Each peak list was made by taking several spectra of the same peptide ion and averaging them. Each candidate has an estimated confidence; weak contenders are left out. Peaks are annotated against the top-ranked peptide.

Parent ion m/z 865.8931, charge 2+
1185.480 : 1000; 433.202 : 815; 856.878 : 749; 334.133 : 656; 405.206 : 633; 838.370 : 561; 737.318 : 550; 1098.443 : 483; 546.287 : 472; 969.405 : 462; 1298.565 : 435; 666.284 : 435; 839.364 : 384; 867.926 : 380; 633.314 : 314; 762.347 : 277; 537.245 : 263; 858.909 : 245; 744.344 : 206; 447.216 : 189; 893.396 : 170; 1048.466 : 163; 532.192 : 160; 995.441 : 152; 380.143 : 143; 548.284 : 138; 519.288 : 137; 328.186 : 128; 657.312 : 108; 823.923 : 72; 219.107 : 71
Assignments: [(1185.480, "y11"), (433.202, "b4"), (856.878, "precursor-H2O++"), (334.133, "b3"), (405.206, "a4"), (838.370, "y8"), (737.318, "y7"), (1098.443, "y10"), (546.287, "b5"), (969.405, "y9"), (1298.565, "y12"), (666.284, "y6"), (839.364, "y8 isotope"), (633.314, "b6"), (762.347, "b7"), (537.245, "y5"), (744.344, "b7-H2O"), (893.396, "b8"), (328.186, "int(DVL)"), (219.107, "b2")]
Proposed sequence: AFDVLSEMTAESSESK
Estimated confidence: 0.99
Elemental formula: C72H115N17O30S
Share of listed intensity explained: 83%

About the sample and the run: The sample was sourced from Zea mays. Fragmentation technique: CID.